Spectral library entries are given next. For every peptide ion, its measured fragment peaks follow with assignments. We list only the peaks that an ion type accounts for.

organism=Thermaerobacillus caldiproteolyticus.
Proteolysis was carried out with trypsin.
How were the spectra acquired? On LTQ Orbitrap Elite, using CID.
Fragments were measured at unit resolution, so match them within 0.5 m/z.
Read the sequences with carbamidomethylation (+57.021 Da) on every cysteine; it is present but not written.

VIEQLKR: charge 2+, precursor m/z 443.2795
175.01,12% "y1";
185.07,37% "a2";
213.09,19% "b2";
303.14,9% "y2";
328.26,28% "y5-H2O²⁺";
337.45,18% "y5²⁺";
342.12,6% "b3";
393.77,35% "y6²⁺";
416.28,10% "y3";
417.32,3% "y3 iso1";
434.40,16% "precursor-H2O²⁺";
470.17,4% "b4";
544.33,28% "y4";
545.31,9% "y4 iso1";
583.29,5% "b5";
655.39,5% "y5-H2O";
656.36,6% "y5-NH3";
673.36,100% "y5";
674.36,38% "y5 iso1";
786.33,7% "y6"
Confidence in the match: 99%

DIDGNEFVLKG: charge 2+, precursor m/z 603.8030
201.05,28% "a2";
204.04,14% "y2";
229.03,18% "b2";
317.22,21% "y3";
399.18,20% "y4-NH3";
416.33,11% "y4";
489.87,8% "y9²⁺";
563.38,14% "y5";
566.35,16% "b10²⁺";
594.64,44% "precursor-H2O²⁺";
644.29,7% "b6";
791.28,9% "b7";
806.47,8% "y7";
863.46,22% "y8";
873.41,18% "b8-NH3";
890.41,20% "b8";
978.54,100% "y9";
979.52,29% "y9 iso1";
985.44,10% "b9-H2O";
986.47,25% "b9-NH3";
1003.50,52% "b9";
1004.50,12% "b9 iso1"
Confidence in the match: 99%

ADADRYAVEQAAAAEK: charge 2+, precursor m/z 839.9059
347.10,10% "y3";
418.19,8% "y4";
560.30,9% "y6";
653.94,26% "y12²⁺";
675.25,8% "b6-NH3";
747.01,100% "y14²⁺";
763.36,9% "b7";
817.40,8% "y8";
862.34,11% "b8";
991.49,10% "b9";
1190.53,10% "b11";
1261.56,9% "b12";
1332.58,10% "b13";
1403.64,15% "b14";
1404.82,10% "b14 iso1";
1532.69,13% "b15";
1533.71,11% "b15 iso1"
Confidence in the match: 99%